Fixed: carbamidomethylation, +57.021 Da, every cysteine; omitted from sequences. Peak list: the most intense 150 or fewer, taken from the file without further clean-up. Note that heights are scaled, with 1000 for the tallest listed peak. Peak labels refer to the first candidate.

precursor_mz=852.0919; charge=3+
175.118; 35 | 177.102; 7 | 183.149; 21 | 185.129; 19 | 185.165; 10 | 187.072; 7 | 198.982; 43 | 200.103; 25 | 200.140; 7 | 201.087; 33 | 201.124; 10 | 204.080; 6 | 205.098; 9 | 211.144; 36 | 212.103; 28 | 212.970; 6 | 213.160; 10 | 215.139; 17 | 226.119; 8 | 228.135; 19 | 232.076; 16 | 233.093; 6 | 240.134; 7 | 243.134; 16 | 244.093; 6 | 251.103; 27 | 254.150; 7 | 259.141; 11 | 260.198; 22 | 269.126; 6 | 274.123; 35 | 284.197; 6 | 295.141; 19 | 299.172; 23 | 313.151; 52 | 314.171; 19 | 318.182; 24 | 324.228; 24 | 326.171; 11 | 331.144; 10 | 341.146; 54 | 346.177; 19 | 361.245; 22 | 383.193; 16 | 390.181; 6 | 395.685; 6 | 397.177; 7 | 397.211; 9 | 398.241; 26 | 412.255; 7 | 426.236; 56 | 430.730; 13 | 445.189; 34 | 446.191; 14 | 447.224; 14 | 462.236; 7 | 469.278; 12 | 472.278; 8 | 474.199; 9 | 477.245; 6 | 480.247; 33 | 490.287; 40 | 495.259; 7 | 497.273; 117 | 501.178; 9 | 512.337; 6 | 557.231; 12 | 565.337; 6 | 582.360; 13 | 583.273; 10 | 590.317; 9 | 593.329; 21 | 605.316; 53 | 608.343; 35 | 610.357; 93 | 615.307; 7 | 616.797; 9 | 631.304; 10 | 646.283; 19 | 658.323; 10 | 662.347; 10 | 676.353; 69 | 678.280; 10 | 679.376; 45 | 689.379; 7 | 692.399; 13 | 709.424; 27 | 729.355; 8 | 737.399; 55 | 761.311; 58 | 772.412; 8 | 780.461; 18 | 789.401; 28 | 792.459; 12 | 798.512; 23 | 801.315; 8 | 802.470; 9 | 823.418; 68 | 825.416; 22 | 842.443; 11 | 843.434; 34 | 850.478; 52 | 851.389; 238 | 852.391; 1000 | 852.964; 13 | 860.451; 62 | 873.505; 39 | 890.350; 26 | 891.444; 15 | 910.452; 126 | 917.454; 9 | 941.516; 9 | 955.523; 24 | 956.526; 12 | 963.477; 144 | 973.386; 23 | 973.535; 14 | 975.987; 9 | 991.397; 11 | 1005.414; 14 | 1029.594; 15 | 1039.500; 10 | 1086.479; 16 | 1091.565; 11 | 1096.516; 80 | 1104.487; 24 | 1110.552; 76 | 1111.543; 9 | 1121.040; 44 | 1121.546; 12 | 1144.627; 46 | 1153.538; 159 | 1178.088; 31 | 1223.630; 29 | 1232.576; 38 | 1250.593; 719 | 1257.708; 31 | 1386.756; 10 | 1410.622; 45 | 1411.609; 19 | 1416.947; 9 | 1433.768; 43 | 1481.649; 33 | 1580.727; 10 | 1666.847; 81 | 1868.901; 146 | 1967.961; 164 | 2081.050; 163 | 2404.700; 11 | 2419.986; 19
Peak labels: y1 = 175.12, b2 = 201.09, b3 = 314.17, b4 = 474.20, b11^2+ = 616.80, y7 = 737.40, y15-NH3^2+ = 825.42, y8 = 850.48, y16^2+ = 891.44, y18-NH3^2+ = 975.99, y20^2+ = 1121.04, y20^2+ isotope = 1121.55, b11 = 1232.58, y15 = 1666.85, y17 = 1868.90, y18 = 1967.96, y19 = 2081.05
Best candidate: AELCIVSDTSRDEDIISATVGFR, probable, 95%
Elemental formula: C107H176N30O40S | Calculated mass: 2553.2381 Da | Share of listed intensity explained: 15% | Protein: Beta-galactosidase (lacZ, A0A0B7GXG2) | Protein positions: 252-274 | Measured neutral mass: 2553.254 Da | Order not shown by the fragments: A1-E2, T9-R11, D12-I15, S17-F22
Further peaks fit a co-eluting peptide: YSIPTNLAIVACPGGESFADETIK/3 at m/z 851.76, with b2 = 251.10, y2 = 260.20, y3 = 361.25, y4 = 490.29, y5 = 605.32, y6 = 676.35, y7 = 823.42, b8 = 860.45, y8 = 910.45, b9 = 973.54, y9 = 1039.50, y10 = 1096.52, y11 = 1153.54, y12 = 1250.59, y13 = 1410.62, y14 = 1481.65, y15 = 1580.73

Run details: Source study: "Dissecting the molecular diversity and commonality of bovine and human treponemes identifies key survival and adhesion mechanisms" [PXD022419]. Experimental condition: organism: Treponema phagedenis; material: cell pellet. Digestion enzyme: trypsin. Recorded on Q Exactive.